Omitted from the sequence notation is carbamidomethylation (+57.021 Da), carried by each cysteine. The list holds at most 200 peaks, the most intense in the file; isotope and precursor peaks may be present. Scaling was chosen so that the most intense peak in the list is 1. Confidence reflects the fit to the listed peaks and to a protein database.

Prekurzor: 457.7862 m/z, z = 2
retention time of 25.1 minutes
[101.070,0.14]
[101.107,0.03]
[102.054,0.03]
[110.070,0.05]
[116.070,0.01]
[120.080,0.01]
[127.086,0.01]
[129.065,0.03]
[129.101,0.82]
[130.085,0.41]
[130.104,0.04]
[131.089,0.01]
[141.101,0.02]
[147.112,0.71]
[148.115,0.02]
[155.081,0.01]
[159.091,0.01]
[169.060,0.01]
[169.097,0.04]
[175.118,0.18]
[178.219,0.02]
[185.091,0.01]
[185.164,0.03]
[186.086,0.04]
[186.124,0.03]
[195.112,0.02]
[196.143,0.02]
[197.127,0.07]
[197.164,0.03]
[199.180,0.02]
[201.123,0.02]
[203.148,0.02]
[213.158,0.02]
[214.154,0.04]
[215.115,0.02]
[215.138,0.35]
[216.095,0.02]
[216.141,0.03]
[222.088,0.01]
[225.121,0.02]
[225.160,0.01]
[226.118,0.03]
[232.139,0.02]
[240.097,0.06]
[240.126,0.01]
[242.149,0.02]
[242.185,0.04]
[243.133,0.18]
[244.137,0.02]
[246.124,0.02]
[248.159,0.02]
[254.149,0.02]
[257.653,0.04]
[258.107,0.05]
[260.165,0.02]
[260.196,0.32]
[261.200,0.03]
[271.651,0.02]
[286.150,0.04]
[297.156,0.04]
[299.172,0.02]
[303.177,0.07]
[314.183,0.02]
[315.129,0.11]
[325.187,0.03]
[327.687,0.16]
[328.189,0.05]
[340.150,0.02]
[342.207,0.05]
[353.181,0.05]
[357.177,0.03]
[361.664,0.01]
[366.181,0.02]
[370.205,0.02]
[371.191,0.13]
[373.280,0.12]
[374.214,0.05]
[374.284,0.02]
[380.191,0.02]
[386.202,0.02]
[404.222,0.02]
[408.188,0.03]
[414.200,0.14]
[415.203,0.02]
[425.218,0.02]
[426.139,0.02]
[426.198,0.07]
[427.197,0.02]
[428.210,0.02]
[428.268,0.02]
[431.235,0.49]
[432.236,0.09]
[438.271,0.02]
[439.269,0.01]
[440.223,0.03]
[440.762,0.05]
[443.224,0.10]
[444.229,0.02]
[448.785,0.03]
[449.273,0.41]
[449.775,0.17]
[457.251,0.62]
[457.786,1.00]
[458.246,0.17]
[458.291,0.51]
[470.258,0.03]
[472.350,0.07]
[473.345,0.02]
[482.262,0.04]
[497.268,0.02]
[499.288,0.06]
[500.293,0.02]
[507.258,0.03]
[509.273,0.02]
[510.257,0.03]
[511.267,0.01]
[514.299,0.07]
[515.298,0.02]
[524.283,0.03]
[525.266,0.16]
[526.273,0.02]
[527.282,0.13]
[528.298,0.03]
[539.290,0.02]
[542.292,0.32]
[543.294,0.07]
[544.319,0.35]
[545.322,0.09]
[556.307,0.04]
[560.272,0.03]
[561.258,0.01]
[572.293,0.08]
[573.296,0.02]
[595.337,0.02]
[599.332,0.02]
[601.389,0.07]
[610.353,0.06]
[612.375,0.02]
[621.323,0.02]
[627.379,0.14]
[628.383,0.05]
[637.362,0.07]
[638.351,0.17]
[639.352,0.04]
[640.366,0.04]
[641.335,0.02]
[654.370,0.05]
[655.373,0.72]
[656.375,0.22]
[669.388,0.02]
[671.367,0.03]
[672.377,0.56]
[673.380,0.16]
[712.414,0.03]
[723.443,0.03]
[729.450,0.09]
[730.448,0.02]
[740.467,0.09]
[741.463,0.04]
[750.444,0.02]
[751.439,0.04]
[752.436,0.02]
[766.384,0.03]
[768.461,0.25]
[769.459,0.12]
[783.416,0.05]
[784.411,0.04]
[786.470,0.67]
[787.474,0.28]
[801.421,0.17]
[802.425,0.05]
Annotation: 101.07 Q immonium; 101.11 a1; 102.05 E immonium; 129.10 y1-18; 130.09 y1-17; 130.10 y1-18 M+1; 131.09 y1-17 M+1; 147.11 y1; 148.12 y1 M+1; 169.10 b2-17; 185.16 int. VL-28; 186.09 int. GQ; 186.12 b2; 213.16 int. VL; 240.10 int. QE-18; 242.19 y2-18; 258.11 int. QE; 260.20 y2; 261.20 y2 M+1; 271.65 b5^2; 297.16 b3-17; 314.18 b3; 315.13 int. GQE; 357.18 int. QEV; 373.28 y3; 374.28 y3 M+1; 414.20 int. GQEV; 415.20 int. GQEV M+1; 425.22 b4-18; 426.20 b4-17; 443.22 b4; 444.23 b4 M+1; 448.79 p-18^2; 449.27 p-17^2; 449.78 p-17^2 M+1; 457.79 p^2; 458.29 p^2 M+1; 470.26 int. QEVL; 472.35 y4; 514.30 a5; 515.30 a5 M+1; 524.28 b5-18; 525.27 b5-17; 526.27 b5-17 M+1; 542.29 b5; 543.29 b5 M+1; 601.39 y5; 627.38 a6; 628.38 a6 M+1; 637.36 b6-18; 638.35 b6-17; 639.35 b6-17 M+1; 655.37 b6; 656.38 b6 M+1; 712.41 y6-17; 729.45 y6; 730.45 y6 M+1; 740.47 a7; 741.46 a7 M+1; 750.44 b7-18; 751.44 b7-17; 752.44 b7-17 M+1; 768.46 b7; 769.46 b7 M+1; 786.47 y7; 787.47 y7 M+1
Proposed peptide: KGQEVLIK
Chance of being right: 99%
Lower-ranked matches: none in contention
PTMs: none
Formula: C41H75N11O12
Theoretical neutral mass: 913.5597 Da
Precursor error: -2.0 ppm
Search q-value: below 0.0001
Neutral mass: 913.558 Da
Order taken from the database: none

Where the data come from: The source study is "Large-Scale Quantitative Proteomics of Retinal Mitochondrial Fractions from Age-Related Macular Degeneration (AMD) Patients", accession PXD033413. The sample is from Homo sapiens. The sample: material: retinal pigment epithelium, organelle-enriched fraction; clinical group: early AMD (Minnesota Grading System stage 2). The peptides result from digestion with trypsin. Instrument of acquisition: Orbitrap Fusion Lumos.